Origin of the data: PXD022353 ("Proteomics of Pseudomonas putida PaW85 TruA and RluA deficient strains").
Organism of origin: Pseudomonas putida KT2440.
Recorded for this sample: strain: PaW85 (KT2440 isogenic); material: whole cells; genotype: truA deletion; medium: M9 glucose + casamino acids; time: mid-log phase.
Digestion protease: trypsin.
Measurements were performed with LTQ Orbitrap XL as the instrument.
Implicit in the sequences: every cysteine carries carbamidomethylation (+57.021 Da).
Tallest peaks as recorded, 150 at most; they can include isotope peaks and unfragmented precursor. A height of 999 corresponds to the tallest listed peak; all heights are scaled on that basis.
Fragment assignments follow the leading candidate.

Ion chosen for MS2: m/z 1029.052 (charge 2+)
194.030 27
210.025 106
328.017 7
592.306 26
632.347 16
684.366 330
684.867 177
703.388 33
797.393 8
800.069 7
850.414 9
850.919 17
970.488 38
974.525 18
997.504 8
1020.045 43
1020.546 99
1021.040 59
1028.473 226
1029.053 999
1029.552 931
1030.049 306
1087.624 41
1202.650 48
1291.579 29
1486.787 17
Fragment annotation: 632.35 (y7); 703.39 (y8 +A); 974.53 (y11 +ATV); 1087.62 (y12 +L); 1202.65 (y13 +D); 1486.79 (y16 +NGI); 970.49 (b9); 1020.05 (precursor-H2O^2); 1020.55 (precursor-NH3^2); 1029.05 (precursor^2); 1021.04 (precursor-NH3^2+i); 1029.55 (precursor^2+i); 1030.05 (precursor^2+2i)
Candidates, best first: {"KLAEENGIDLATVAGTGKGGR": "good"}
Molecular formula: C86H149N27O31
Calculated monoisotopic mass: 2056.0913 Da
Bond coverage: 6 of 20
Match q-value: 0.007
Protein match: Dihydrolipoyllysine-residue succinyltransferase component of 2-oxoglutarate dehydrogenase complex (sucB, Q88FB0)
Species: Pseudomonas putida
Precursor neutral mass: 2056.089 Da
Order not fixed by the main ion series: K1-E5, N6-I8, A11-V13, G15-R21